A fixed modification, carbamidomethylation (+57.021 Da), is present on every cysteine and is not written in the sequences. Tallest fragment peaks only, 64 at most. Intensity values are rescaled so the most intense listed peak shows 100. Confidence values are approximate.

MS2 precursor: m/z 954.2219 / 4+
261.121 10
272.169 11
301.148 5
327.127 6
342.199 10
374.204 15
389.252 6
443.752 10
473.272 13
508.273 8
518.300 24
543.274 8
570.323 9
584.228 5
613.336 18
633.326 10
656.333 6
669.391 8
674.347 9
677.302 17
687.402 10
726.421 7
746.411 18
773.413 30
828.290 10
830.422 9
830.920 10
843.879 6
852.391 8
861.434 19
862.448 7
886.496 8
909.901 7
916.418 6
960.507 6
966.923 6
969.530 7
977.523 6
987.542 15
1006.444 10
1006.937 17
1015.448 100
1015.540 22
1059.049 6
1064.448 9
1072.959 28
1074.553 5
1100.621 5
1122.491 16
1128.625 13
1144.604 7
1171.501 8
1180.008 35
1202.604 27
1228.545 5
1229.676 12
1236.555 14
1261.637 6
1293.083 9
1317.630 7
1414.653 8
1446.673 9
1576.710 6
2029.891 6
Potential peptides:
1. TLPYLVSNVIELLDVDPNDQEEDGANVDLDSQRK (high)
Modifications: none | Calculated monoisotopic mass: 3812.8592 Da | Error: -0.2 ppm | Explained intensity: 71% | Cleavages seen: 21 of 33 | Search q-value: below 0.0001 | Species: Sparus aurata
Labelled peaks: y4 at 518.300 | y5 +D at 633.326 | y6 +L at 746.411 | y7 +D at 861.434 | y8 +V at 960.507 | y9 +N at 1074.553 | y11 +GA at 1202.604 | y12 +D at 1317.630 | y13 +E at 1446.673 | y15²⁺ +QE at 852.391 | y16²⁺ +D at 909.901 | y17²⁺ +N at 966.923 | y18 +P at 2029.891 | y18²⁺ at 1015.448 | y18³⁺ at 677.302 | y19²⁺ +D at 1072.959 | y20²⁺ +V at 1122.491 | y21²⁺ +D at 1180.008 | y22²⁺ +L at 1236.555 | y23²⁺ +L at 1293.083 | b6 at 687.402 | b9 +SNV at 987.542 | b10 +I at 1100.621 | b11 +E at 1229.676 | y15-NH3²⁺ at 843.879 | y18-H2O²⁺ at 1006.444 | y18-NH3²⁺ at 1006.937 | y19-NH3²⁺ at 1064.448 | y21-NH3²⁺ at 1171.501 | b5-H2O at 570.323 | b6-H2O at 669.391 | b9-H2O at 969.530 | int(PY) at 261.121 | int(VSN) at 301.148 | int(DPN) at 327.127 | int(VIE) at 342.199 | int(LPY) at 374.204 | int(PYLV) at 473.272 | int(PNDQE) at 584.228 | int(PYLVSN) at 674.347

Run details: Sampled organism(s): Sparus aurata. Sample conditions: material: skin mucus; treatment: hypoxia. Digestion protease: trypsin. The measurements were made on Q Exactive.